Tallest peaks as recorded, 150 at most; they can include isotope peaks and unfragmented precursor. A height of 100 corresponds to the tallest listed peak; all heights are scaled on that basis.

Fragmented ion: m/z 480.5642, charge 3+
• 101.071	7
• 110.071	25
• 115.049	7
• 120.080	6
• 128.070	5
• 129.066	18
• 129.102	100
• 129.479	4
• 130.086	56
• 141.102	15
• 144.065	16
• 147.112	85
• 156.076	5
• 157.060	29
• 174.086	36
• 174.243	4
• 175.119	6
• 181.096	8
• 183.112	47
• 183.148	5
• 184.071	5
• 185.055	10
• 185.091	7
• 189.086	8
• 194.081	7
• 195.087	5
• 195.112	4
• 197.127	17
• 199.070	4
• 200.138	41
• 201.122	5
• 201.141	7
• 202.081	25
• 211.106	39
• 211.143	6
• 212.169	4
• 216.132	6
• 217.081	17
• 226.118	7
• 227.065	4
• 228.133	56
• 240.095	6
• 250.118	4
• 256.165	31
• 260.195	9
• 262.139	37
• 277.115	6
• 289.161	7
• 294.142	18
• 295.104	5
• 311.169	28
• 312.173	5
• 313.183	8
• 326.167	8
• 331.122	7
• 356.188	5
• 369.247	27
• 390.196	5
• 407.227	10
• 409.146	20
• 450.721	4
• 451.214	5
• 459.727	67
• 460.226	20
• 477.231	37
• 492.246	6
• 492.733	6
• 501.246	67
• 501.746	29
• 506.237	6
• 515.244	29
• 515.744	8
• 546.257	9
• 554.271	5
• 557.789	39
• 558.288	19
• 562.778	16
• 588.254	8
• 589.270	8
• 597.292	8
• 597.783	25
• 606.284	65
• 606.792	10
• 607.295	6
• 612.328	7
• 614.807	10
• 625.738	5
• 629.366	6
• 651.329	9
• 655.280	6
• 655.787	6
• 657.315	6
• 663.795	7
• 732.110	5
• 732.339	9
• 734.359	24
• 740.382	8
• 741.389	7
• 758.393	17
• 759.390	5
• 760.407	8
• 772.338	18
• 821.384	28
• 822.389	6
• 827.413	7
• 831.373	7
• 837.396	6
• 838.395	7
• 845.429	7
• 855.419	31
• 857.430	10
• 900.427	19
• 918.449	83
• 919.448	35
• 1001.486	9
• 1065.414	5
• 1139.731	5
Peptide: LNLT[Phospho]PSKESQDK
Reliability: almost certain, 99%
Alternative assignments: none found
Modifications: phosphorylation on T4; Elemental formula: C57H99N16O25P; Mass error: +0.2 ppm; Bond coverage: 9 of 11; Residues the ladder does not order: L3-T4, K7-E8
Annotation:
  147.112 y1
  262.139 y2
  390.196 y3
  477.231 y4
  734.359 y6
  821.384 y7
  918.449 y8
  459.727 y8++
  663.795 y11++
  228.133 b2
  129.102 y1-H2O
  130.086 y1-NH3
  588.254 y5-H2O
  900.427 y8-H2O
  450.721 y8-H2O++
  451.214 y8-NH3++
  1001.486 y9-H3PO4
  501.246 y9-H3PO4++
  557.789 y10-H3PO4++
  614.807 y11-H3PO4++
  655.280 y11-NH3++
  211.106 b2-NH3
  200.138 a2
  185.091 internal PS
  189.086 internal ES-CO
  199.070 internal ES-H2O
  216.132 internal SK
  217.081 internal ES
  295.104 internal LT[Phospho]
  313.183 internal PSK
  331.122 internal SQD
  409.146 internal NLT[Phospho]
  657.315 internal PSKESQ
  101.071 immonium Q
  201.141 a2 M+1
  460.226 y8++ M+1
  501.746 y9-H3PO4++ M+1
  558.288 y10-H3PO4++ M+1
  655.787 y11-NH3++ M+1
  822.389 y7 M+1
  919.448 y8 M+1

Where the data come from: The sample was sourced from Xenopus tropicalis. Sample details: material: whole embryo lysate, soluble fraction; genotype: mink1 crispant; treatment: Cas9 with mink1 sgRNA injection; time: stage 10. Tandem mass spectra were obtained on LTQ Orbitrap Elite.